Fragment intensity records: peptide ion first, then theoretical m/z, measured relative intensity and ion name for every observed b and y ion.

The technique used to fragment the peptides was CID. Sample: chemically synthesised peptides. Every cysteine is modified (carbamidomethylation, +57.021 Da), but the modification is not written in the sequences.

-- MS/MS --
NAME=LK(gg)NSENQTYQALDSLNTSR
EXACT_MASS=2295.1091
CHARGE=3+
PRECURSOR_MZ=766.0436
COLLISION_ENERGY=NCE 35
MZ RelativeIntensity label
262.151 6.0 y2
356.229 5.0 b2
363.199 13.0 y3
453.238 2.0 y8 2+
464.728 2.0 b7 2+
470.272 4.0 b3
477.242 52.0 y4
488.757 3.0 y9 2+
515.252 7.0 b8 2+
552.786 9.0 y10 2+
557.304 3.0 b4
590.326 27.0 y5
596.783 16.0 b9 2+
634.318 14.0 y11 2+
660.813 17.0 b10 2+
677.358 45.0 y6
684.841 5.0 y12 2+
686.347 13.0 b5
696.331 34.0 b11 2+
748.871 9.0 y13 2+
752.873 29.0 b12 2+
792.385 100.0 y7
800.390 5.0 b6
805.892 6.0 y14 2+
810.387 35.0 b13 2+
853.903 16.0 b14 2+
870.413 2.0 y15 2+
905.469 55.0 y8
910.445 37.0 b15 2+
913.929 3.0 y16 2+
928.448 8.0 b7
967.466 9.0 b16 2+
970.951 3.0 y17 2+
976.506 38.0 y9
1017.990 22.0 b17 2+
1029.496 12.0 b8
1061.506 10.0 b18 2+
1104.564 20.0 y10
1192.559 10.0 b9
1267.628 5.0 y11
1320.618 3.0 b10
1368.675 1.0 y12
1391.655 2.0 b11

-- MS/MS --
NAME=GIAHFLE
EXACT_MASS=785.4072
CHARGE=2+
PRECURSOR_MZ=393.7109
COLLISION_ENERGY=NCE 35
MZ RelativeIntensity label
148.060 43.0 y1
171.113 10.0 b2
261.145 6.0 y2
320.184 12.0 b6 2+
365.200 2.0 y6 2+
379.209 6.0 b4
408.213 2.0 y3
526.277 6.0 b5
545.272 2.0 y4
616.309 48.0 y5
639.361 100.0 b6

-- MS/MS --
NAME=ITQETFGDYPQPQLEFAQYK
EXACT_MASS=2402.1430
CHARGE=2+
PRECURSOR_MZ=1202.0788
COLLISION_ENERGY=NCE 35
MZ RelativeIntensity label
438.235 2.0 y3
472.240 2.0 b4
509.272 5.0 y4
573.288 2.0 b5
656.340 10.0 y5
720.356 4.0 b6
777.378 1.0 b7
785.383 10.0 y6
892.405 11.0 b8
898.467 7.0 y7
966.462 2.0 y16 2+
1030.984 2.0 y17 2+
1055.468 30.0 b9
1095.013 4.0 y18 2+
1123.578 63.0 y9
1145.537 1.0 y19 2+
1152.521 2.0 b10
1251.637 3.0 y10
1280.579 18.0 b11
1348.690 100.0 y11
1505.691 3.0 b13
1511.753 26.0 y12
1618.775 5.0 b14
1626.780 6.0 y13
1683.801 19.0 y14
1747.817 5.0 b15
1830.870 6.0 y15
1894.886 2.0 b16
1931.917 2.0 y16
1965.923 3.0 b17

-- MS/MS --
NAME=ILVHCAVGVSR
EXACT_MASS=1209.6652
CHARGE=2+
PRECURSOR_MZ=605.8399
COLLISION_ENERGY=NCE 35
MZ RelativeIntensity label
175.119 1.0 y1
227.175 13.0 b2
262.151 6.0 y2
326.244 3.0 b3
361.219 3.0 y3
374.692 2.0 y7 2+
397.223 3.0 b7 2+
418.241 27.0 y4
443.222 100.0 y8 2+
463.303 17.0 b4
475.268 2.0 b9 2+
492.756 92.0 y9 2+
517.309 12.0 y5
518.784 2.0 b10 2+
549.298 24.0 y10 2+
588.346 55.0 y6
623.333 7.0 b5
694.370 8.0 b6
748.377 77.0 y7
793.439 14.0 b7
850.460 3.0 b8
885.436 51.0 y8
949.529 8.0 b9
984.504 21.0 y9
1036.561 3.0 b10

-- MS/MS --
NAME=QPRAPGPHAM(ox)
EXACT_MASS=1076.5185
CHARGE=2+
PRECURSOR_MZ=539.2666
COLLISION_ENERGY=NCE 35
MZ RelativeIntensity label
166.053 15.4 y1
237.090 15.4 y2
264.615 3.8 y5 2+
374.149 3.8 y3
382.220 3.8 b3
421.225 46.1 b8 2+
426.711 15.4 y8 2+
453.257 30.8 b4
456.744 100.0 b9 2+
471.202 11.5 y4
475.237 19.2 y9 2+
528.224 11.5 y5
607.331 7.7 b6
625.276 42.3 y6
696.313 11.5 y7
704.384 3.8 b7
841.443 19.2 b8
852.414 7.7 y8
912.480 7.7 b9

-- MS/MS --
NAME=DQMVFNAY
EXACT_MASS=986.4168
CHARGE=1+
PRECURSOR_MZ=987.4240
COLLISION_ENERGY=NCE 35
MZ RelativeIntensity label
375.133 8.0 b3
474.202 14.0 b4
514.230 11.0 y4
613.298 4.0 y5
621.270 14.0 b5
735.313 13.0 b6
744.339 7.0 y6
806.350 100.0 b7

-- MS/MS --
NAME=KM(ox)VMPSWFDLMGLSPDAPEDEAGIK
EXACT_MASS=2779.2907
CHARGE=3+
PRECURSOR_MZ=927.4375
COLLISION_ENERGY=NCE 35
MZ RelativeIntensity label
375.206 1.0 b3
388.255 2.0 y4
506.247 8.0 b4
517.298 2.0 y5
522.746 2.0 y10 2+
569.757 2.0 b9 2+
571.272 22.0 y11 2+
614.788 11.0 y12 2+
626.299 4.0 b10 2+
632.325 2.0 y6
671.330 2.0 y13 2+
690.331 2.0 b6
691.819 4.0 b11 2+
699.841 4.0 y14 2+
720.330 3.0 b12 2+
761.368 1.0 y7
765.361 4.0 y15 2+
776.872 23.0 b13 2+
820.388 58.0 b14 2+
821.903 24.0 y16 2+
858.420 26.0 y8
868.914 2.0 b15 2+
876.411 4.0 b7
879.417 3.0 y17 2+
952.951 5.0 y18 2+
961.946 15.0 b17 2+
1023.479 1.0 b8
1044.484 5.0 y10
1045.991 2.0 y19 2+
1074.994 1.0 b19 2+
1132.507 2.0 b20 2+
1138.506 7.0 b9
1141.537 100.0 y11
1197.029 2.0 b21 2+
1203.553 1.0 y22 2+
1228.569 37.0 y12
1232.547 6.0 b22 2+
1251.590 3.0 b10
1253.087 2.0 y23 2+
1317.600 17.0 b24 2+
1326.605 1.0 y24 2+
1341.653 2.0 y13
1382.630 5.0 b11
1398.675 5.0 y14
1439.652 2.0 b12
1552.736 5.0 b13
1639.768 6.0 b14

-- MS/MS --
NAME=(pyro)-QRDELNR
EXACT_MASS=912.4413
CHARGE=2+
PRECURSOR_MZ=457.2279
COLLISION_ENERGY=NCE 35
MZ RelativeIntensity label
175.119 48.0 y1
256.609 2.0 b4 2+
268.140 34.0 b2
289.162 40.0 y2
323.661 6.0 y5 2+
370.172 4.0 b6 2+
383.167 84.0 b3
402.246 95.0 y3
512.210 73.0 b4
531.289 100.0 y4
625.294 56.0 b5
646.315 69.0 y5
739.337 89.0 b6

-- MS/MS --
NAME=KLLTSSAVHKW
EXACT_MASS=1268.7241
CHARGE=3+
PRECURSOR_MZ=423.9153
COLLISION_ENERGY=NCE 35
MZ RelativeIntensity label
205.097 21.3 y1
235.629 12.8 y3 2+
242.186 4.3 b2
285.163 17.0 y4 2+
320.682 14.9 y5 2+
333.192 19.2 y2
355.270 4.3 b3
364.198 10.6 y6 2+
400.747 4.3 b8 2+
407.714 12.8 y7 2+
456.318 2.1 b4
458.238 21.3 y8 2+
469.277 8.5 b9 2+
470.251 53.2 y3
514.780 59.6 y9 2+
533.324 100.0 b10 2+
543.350 6.4 b5
569.319 21.3 y4
571.322 78.7 y10 2+
630.382 8.5 b6
640.357 6.4 y5
701.419 19.2 b7
727.389 4.3 y6
800.488 4.3 b8
814.421 4.3 y7
915.468 6.4 y8
937.547 4.3 b9

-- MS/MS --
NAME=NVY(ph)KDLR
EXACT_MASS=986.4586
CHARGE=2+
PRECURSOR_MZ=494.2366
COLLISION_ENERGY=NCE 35
MZ RelativeIntensity label
175.119 5.0 y1
214.119 4.0 b2
288.203 100.0 y2
387.681 7.0 y5 2+
403.230 3.0 y3
437.215 11.0 y6 2+
457.148 4.0 b3
531.325 5.0 y4
585.243 3.0 b4
700.270 86.0 b5
774.355 32.0 y5
813.354 2.0 b6

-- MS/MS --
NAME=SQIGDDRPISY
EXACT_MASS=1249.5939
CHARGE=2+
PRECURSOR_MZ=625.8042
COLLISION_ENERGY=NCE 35
MZ RelativeIntensity label
182.081 2.0 y1
216.098 44.0 b2
269.113 25.0 y2
329.182 23.0 b3
386.203 3.0 b4
479.250 23.0 y4
491.751 6.0 b9 2+
501.230 10.0 b5
518.259 27.0 y9 2+
535.267 53.0 b10 2+
582.288 3.0 y10 2+
616.257 15.0 b6
635.351 8.0 y5
750.378 25.0 y6
772.358 24.0 b7
865.405 12.0 y7
869.411 1.0 b8
922.427 100.0 y8
982.495 49.0 b9
1035.510 85.0 y9
1069.527 5.0 b10

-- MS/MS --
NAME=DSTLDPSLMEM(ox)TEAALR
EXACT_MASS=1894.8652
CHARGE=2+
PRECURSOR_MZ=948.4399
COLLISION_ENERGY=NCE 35
MZ RelativeIntensity label
288.203 2.0 y2
304.114 1.0 b3
359.240 4.0 y3
417.198 3.0 b4
430.277 5.0 y4
532.225 14.0 b5
559.320 5.0 y5
590.789 1.0 y10 2+
660.367 7.0 y6
682.831 52.0 y12 2+
716.310 3.0 b7
740.345 14.0 y13 2+
796.887 4.0 y14 2+
807.403 9.0 y7
829.394 17.0 b8
847.410 9.0 y15 2+
890.926 4.0 y16 2+
936.445 20.0 y8
960.434 6.0 b9
1067.486 35.0 y9
1089.477 5.0 b10
1180.570 7.0 y10
1236.512 4.0 b11
1267.602 4.0 y11
1337.560 2.0 b12
1364.655 100.0 y12
1466.603 4.0 b13
1479.682 27.0 y13
1537.640 4.0 b14
1608.677 4.0 b15
1721.761 5.0 b16

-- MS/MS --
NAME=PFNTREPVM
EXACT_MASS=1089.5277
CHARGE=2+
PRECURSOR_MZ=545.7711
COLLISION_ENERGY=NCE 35
MZ RelativeIntensity label
245.128 18.5 b2
249.127 13.0 y2
346.180 14.8 y3
359.171 9.3 b3
366.689 1.9 y6 2+
373.185 5.6 b6 2+
421.711 22.2 b7 2+
423.711 1.9 y7 2+
460.219 7.4 b4
471.246 100.0 b8 2+
475.222 11.1 y4
497.245 5.6 y8 2+
616.320 11.1 b5
631.323 7.4 y5
732.371 11.1 y6
745.363 24.1 b6
842.416 3.7 b7
846.414 42.6 y7
941.484 20.4 b8
993.482 9.3 y8